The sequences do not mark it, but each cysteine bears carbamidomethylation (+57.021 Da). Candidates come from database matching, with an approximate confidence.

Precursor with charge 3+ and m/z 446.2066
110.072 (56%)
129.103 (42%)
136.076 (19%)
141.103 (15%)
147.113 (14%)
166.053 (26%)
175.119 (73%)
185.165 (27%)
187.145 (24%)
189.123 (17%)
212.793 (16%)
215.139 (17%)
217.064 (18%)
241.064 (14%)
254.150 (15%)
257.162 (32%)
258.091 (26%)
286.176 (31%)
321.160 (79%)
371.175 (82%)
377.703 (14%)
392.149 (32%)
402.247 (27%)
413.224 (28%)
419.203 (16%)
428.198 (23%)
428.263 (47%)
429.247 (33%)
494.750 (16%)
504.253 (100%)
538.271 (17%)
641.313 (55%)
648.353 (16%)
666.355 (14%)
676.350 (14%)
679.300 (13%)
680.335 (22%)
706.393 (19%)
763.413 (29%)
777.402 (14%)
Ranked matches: {"M[+15.9949]NSYAIHGSGAGR": 0.99}
Elemental formula: C54H85N19O19S; Calculated mass: 1335.5990 Da; Matched intensity: 38%; Bond coverage: 7 of 12; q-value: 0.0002; From protein: UPF0462 protein C4orf33 homolog (zgc:77739, Q6P2T7); Protein positions: 132-144; Organism: Danio rerio
Assigned peaks:
- 110.07: Imm-H
- 136.08: Imm-Y
- 175.12: y1
- 321.16: y7++
- 377.70: y8++
- 413.22: y9++
- 494.75: y10++
- 504.25: y6
- 538.27: y11++
- 641.31: y7

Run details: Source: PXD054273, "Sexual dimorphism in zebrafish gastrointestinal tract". Species sampled: Danio rerio. Experimental condition: material: gastrointestinal tract. The enzyme used for digestion was trypsin. MS2 spectra: HCD, acquired on Q Exactive HF.